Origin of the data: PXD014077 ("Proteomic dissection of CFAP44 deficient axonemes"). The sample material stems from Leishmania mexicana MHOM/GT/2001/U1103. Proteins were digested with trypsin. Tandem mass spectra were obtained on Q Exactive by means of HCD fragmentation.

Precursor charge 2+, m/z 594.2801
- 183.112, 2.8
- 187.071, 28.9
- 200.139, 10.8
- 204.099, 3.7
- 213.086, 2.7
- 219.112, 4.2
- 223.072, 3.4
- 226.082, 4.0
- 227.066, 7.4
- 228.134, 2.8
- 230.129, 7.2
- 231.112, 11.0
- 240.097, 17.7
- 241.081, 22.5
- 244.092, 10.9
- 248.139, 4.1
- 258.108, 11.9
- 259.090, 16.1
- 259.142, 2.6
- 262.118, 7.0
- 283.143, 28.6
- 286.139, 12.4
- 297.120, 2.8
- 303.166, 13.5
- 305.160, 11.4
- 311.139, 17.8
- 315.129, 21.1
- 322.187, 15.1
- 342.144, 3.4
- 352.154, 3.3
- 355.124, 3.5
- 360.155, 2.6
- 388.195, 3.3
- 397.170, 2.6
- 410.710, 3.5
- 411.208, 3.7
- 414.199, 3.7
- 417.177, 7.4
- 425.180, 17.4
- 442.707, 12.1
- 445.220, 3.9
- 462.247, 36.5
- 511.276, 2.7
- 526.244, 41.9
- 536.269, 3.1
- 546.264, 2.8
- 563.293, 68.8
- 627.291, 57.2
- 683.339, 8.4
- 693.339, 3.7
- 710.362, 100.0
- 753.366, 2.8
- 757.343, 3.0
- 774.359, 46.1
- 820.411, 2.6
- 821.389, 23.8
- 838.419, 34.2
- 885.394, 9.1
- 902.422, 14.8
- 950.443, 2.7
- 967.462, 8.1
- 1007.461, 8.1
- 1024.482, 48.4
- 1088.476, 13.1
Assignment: VGEQFTGM(ox)FR
ID confidence: almost certain
Modifications: oxidation on M8
Calculated monoisotopic mass: 1186.5441 Da
Mass error: +1.3 ppm
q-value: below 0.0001
Observed mass: 1186.546 Da
Order taken from the database: G2-E3, G7-M8, F9-R10
Annotation: b3 (286.14), internal-GEQ-H2O (297.12), y2-NH3 (305.16), internal-GEQ (315.13), y2 (322.19), b4-NH3 (397.17), b4 (414.20), y7-H2O 2+ (442.71), y4-CH4SO (462.25), y4 (526.24), y5-CH4SO (563.29), y5 (627.29), y6-CH4SO (710.36), y6 (774.36), y7-CH4SO (838.42), y7-NH3 (885.39), y7 (902.42), y8-CH4SO (967.46), y9-CH4SO (1024.48), y9 (1088.48)